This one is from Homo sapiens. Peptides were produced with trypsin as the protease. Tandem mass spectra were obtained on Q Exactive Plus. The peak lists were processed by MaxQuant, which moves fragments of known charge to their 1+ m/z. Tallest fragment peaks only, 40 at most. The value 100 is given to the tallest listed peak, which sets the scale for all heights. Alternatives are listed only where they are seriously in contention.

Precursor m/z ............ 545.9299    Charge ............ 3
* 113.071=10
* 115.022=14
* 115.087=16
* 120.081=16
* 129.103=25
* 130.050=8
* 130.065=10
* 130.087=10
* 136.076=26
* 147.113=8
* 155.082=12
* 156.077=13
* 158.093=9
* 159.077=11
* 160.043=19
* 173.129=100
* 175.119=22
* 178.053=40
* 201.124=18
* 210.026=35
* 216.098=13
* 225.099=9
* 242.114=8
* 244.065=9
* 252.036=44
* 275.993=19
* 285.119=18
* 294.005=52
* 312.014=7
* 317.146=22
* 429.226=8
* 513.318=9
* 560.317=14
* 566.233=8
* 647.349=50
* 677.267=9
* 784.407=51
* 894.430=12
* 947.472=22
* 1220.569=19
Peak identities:
| m/z | ion |
|---|---|
| 175.119 | y1 |
| 560.317 | y5 |
| 647.349 | y6 |
| 784.407 | y7 |
| 947.472 | y8 |
| 1220.569 | y11 |
| 201.124 | b2 |
| 158.093 | y1-NH3 |
| 173.129 | a2 |
| 159.077 | internal SA |
| 216.098 | internal SQ |
| 225.099 | internal HS |
| 136.076 | imm. Y |
Peptide matches:
1) SLSQDSAYHSGIQSR, 99%
Modified residues: none | Precursor mass error: +1.8 ppm | Intensity explained: 44% | Bond coverage: 7 of 14 | Protein: Filaggrin (FLG, P20930) | Protein's organism: Homo sapiens | Termini: one end was not made by the enzyme